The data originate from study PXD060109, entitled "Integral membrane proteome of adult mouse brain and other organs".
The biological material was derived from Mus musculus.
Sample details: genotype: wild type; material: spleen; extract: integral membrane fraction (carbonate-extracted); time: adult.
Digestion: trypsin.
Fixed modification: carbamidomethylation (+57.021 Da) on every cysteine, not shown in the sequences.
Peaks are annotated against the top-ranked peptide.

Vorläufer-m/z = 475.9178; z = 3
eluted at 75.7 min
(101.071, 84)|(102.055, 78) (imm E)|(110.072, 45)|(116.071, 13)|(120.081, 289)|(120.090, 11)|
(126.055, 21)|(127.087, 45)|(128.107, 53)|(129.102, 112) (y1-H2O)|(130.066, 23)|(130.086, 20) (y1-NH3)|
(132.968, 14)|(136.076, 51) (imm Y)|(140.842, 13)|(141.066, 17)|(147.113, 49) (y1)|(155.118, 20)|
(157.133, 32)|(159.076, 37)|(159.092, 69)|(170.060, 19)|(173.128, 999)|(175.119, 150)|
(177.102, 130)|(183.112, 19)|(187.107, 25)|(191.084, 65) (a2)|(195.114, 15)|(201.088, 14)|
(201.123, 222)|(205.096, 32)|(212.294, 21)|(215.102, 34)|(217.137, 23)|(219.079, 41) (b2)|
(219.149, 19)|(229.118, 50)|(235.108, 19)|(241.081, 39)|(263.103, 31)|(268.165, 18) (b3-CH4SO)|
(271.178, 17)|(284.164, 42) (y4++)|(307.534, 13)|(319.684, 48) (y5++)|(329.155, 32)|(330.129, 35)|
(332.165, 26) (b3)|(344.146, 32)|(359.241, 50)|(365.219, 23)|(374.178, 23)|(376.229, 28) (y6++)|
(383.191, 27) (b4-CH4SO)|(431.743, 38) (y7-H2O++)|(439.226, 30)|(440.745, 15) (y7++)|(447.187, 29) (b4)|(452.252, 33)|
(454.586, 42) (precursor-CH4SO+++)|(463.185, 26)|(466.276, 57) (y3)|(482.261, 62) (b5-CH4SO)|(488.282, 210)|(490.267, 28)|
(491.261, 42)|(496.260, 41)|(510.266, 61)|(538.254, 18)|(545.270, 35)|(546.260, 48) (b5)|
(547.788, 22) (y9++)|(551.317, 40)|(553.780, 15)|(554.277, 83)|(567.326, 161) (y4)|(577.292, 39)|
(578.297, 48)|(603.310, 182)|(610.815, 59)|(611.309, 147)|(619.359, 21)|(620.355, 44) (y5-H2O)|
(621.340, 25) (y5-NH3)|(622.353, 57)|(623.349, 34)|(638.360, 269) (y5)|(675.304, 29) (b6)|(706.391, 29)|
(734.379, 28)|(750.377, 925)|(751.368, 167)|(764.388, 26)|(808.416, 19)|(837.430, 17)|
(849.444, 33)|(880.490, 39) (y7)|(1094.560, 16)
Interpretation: M(+15.99)ALDVEIATYRK
Match confidence: confident
Other contenders: none found
Modified residues: oxidation on M1; Molecular formula: C62H104N16O20S; Precursor error: -1.2 ppm; Bonds covered: 9 of 11; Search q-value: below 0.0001; Protein match: Desmin (Des, P31001); Residues: 395-406; Species: Mus musculus; Measured neutral mass: 1424.732 Da
Another precursor seems to contribute: TVFDEAIR/2 at m/z 475.75, with y1 (175.119), b2 (201.123), y3 (359.241), y4 (488.282), y5 (603.310), y6 (750.377), y7 (849.444)